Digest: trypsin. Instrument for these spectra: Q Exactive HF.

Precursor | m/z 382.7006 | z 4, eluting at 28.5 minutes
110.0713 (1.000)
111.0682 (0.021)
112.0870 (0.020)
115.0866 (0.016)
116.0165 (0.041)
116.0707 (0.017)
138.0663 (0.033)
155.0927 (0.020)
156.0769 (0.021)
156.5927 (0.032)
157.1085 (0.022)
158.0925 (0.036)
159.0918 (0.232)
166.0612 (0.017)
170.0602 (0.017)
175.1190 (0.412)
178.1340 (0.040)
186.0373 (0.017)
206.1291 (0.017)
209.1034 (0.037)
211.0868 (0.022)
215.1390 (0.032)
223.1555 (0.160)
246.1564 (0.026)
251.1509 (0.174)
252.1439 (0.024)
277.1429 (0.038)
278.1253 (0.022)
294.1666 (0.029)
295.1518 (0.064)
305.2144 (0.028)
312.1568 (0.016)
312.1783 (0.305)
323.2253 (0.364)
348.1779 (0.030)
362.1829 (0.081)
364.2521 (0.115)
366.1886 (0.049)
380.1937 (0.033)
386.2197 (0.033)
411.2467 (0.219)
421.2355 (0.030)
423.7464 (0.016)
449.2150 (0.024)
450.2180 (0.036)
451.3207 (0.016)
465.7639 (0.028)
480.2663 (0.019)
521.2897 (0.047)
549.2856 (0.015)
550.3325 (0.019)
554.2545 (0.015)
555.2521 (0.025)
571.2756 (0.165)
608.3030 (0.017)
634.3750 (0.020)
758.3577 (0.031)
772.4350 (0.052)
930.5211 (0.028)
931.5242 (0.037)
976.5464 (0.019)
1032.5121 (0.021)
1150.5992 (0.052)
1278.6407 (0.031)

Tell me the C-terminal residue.
Arginine, R.

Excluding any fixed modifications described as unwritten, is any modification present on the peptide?
Yes. The peptide carries the following: a TMTpro tag on the N-terminus and carbamidomethylation on C6.

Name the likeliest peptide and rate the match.
(+304.21)-HLESWC(+57.02)VHR - 99%

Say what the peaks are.
175.1190,y1
312.1783,y2
156.5927,y2++
411.2467,y3
206.1291,y3++
571.2756,y4
386.2197,b4++
157.1085,y1-H2O
158.0925,y1-NH3
294.1666,y2-H2O
295.1518,y2-NH3
554.2545,y4-NH3
110.0713,imm H
112.0870,imm R-NH3
159.0918,imm W
305.2144,intact tag

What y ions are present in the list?
y1, y2, y3 and y4.

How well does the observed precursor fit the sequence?
The computed m/z is 382.7007; the error is therefore -0.3 ppm.